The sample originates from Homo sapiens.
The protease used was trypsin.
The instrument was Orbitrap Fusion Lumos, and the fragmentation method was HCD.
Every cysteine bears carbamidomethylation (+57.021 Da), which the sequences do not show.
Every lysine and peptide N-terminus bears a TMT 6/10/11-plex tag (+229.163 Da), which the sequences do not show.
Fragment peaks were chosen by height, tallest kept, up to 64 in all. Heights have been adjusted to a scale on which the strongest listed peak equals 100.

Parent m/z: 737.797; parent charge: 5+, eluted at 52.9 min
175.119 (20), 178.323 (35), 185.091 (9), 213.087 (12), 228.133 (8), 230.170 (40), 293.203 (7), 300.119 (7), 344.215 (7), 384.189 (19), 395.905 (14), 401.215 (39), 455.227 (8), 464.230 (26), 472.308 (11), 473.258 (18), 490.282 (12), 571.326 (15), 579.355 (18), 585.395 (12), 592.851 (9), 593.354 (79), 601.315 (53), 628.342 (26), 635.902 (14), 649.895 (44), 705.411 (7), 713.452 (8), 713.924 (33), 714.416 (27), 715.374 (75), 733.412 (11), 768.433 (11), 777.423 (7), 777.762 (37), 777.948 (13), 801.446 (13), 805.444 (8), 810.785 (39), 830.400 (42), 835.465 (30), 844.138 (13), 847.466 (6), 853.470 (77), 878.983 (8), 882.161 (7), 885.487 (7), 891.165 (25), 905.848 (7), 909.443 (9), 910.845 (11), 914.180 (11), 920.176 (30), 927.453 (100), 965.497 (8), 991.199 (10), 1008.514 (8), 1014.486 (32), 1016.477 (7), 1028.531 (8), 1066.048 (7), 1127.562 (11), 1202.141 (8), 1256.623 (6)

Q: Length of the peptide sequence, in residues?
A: It has 28 residues.

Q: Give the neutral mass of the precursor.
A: 3683.949 Da, found by subtracting 1.00728 from the m/z and multiplying the difference by 5.

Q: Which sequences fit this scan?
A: GGEQINKIQQDSGCKVQISPDSGGLPER [secure, 99%]

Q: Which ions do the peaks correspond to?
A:
| m/z | ion |
|---|---|
| 175.119 | y1 |
| 185.091 | internal SP |
| 213.087 | internal PD |
| 228.133 | internal IN |
| 230.170 | tag ion |
| 300.119 | internal SPD |
| 344.215 | b2 |
| 384.189 | y3-NH3 |
| 401.215 | y3 |
| 455.227 | y9-H2O²⁺ |
| 464.230 | y9²⁺ |
| 472.308 | internal NK |
| 473.258 | b3 |
| 571.326 | y5 |
| 585.395 | internal INK |
| 593.354 | b7²⁺ |
| 601.315 | b4 |
| 628.342 | y6 |
| 649.895 | b8²⁺ |
| 705.411 | b9-NH3²⁺ |
| 713.452 | internal QINK |
| 713.924 | b9²⁺ |
| 715.374 | y7 |
| 777.762 | b15³⁺ |
| 777.948 | b10²⁺ |
| 810.785 | b16³⁺ |
| 830.400 | y8 |
| 835.465 | b11²⁺ |
| 853.470 | b17³⁺ |
| 878.983 | b12²⁺ |
| 891.165 | b18³⁺ |
| 909.443 | y9-H2O |
| 920.176 | b19³⁺ |
| 927.453 | y9 |
| 991.199 | y23³⁺ |
| 1008.514 | y17²⁺ |
| 1014.486 | y10 |
| 1127.562 | y11 |